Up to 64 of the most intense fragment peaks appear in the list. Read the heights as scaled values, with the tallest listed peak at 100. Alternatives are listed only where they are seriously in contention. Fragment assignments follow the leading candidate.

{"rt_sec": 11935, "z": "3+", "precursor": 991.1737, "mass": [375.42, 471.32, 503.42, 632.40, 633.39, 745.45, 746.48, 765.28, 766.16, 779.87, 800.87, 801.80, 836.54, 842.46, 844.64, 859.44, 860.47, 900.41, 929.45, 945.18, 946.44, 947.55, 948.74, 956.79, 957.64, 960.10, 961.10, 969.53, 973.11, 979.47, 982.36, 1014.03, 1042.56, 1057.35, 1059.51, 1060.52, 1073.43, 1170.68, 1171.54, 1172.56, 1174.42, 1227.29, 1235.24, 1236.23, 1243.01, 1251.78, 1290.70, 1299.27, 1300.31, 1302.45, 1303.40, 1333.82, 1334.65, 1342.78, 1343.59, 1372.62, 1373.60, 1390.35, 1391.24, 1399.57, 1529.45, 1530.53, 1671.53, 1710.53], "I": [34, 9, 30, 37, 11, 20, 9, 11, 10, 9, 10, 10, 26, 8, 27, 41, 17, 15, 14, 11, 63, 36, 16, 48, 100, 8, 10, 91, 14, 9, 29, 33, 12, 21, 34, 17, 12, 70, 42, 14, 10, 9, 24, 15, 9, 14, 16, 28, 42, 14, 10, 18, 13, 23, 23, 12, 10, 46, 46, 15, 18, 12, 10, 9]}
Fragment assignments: 375.42 y3+ +SLR, 503.42 y4+ +Q, 632.40 y5+ +E, 745.45 y6+ +L, 859.44 y7+ +N, 946.44 y8+ +S, 1059.51 y9+ +L, 471.32 b4+, 1073.43 b9+, 1174.42 b10+ +T, 1302.45 b11+ +Q, 765.28 b13++ +QV, 800.87 b14++ +A, 836.54 b15++ +A, 900.41 b16++ +Q, 956.79 b17++ +L, 1057.35 b19++ +LS, 1170.68 b21++ +NL, 1235.24 b22++ +E, 1299.27 b23++ +Q, 1342.78 b24++ +S, 1399.57 b25++ +L, 842.46 y7-NH3+, 929.45 y8-NH3+, 1042.56 y9-NH3+, 1333.82 b24-H2O++, 1390.35 b25-H2O++, 633.39 y5+ iso1, 746.48 y6+ iso1, 860.47 y7+ iso1, 947.55 y8+ iso1, 1060.52 y9+ iso1, 1303.40 b11+ iso1
Peptide matches:
* LLEDPM[Oxidation]ETQTQQVAAQLLSNLEQSLR (prob. 90%)
* LLEDP[Oxidation]METQTQQVAAQLLSNLEQSLR (prob. 10%)
These differ only in where the modification sits.
PTMs: oxidation on M6 | Chemical formula: C125H211N35O46S | Monoisotopic mass: 2970.4968 Da | Cleavages seen: 17 of 25 | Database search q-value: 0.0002 | Protein's organism: Mus musculus | Neutral mass: 2970.499 Da

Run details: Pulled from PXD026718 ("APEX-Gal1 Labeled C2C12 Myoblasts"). The sample material stems from Mus musculus. Experimental condition: strain: C2C12; material: myoblast cells; treatment: APEX-galectin-1 proximity labeling; extract: streptavidin enrichment of biotinylated proteins. The peptides result from digestion with trypsin. MS/MS on Orbitrap Fusion, fragmentation by CID. Fragment tolerance: 0.5 m/z.